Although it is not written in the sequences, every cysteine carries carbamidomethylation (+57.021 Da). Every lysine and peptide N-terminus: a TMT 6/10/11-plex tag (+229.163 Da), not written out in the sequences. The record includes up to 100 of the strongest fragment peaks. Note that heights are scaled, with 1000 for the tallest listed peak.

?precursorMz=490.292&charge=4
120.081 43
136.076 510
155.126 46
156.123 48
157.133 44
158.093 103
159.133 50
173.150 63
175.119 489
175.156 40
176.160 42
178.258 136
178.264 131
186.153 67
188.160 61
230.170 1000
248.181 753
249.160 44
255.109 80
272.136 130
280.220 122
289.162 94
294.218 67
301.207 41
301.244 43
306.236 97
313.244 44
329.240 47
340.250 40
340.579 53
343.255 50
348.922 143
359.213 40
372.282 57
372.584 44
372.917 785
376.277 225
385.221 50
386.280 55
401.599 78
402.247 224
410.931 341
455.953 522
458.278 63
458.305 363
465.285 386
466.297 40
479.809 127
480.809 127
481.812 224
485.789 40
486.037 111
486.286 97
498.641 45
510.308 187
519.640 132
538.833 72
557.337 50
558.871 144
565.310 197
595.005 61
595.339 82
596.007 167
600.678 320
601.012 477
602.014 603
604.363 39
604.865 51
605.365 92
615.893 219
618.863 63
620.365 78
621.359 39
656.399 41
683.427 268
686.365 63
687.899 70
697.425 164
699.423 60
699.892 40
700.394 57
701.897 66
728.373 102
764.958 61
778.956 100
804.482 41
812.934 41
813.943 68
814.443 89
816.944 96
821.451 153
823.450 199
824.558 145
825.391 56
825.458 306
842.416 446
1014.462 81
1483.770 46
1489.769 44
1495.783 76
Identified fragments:
* 136.076 = Imm-Y
* 158.093 = y1-NH3
* 175.119 = y1
* 230.170 = cleaved tag
* 272.136 = y2-NH3
* 289.162 = y2
* 294.218 = b1++
* 372.917 = b4+++
* 385.221 = y3-NH3
* 402.247 = y3
* 410.931 = b5+++
* 465.285 = b6+++
* 485.789 = precursor-H2O++++
* 486.037 = precursor-NH3++++
* 486.286 = precursor-NH3++++ isotope
* 519.640 = b7+++
* 557.337 = b8+++
* 558.871 = b4++
* 565.310 = y4
* 615.893 = b5++
* 686.365 = y9++
* 697.425 = b6++
* 728.373 = y5
* 778.956 = b7++
* 825.391 = y6-NH3
* 842.416 = y6
* 1014.462 = y8
Putative peptide: KKGDNYYLNR
Confidence: 0.99
PTMs: only the fixed ones
Monoisotopic mass: 1957.1354 Da
Share of listed intensity explained: 42%
Cleavages seen: 8 of 9

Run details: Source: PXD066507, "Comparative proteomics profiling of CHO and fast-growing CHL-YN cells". Sample from Cricetulus griseus. Digest: trypsin. Fragment spectra were generated by HCD and measured on Orbitrap Fusion Lumos.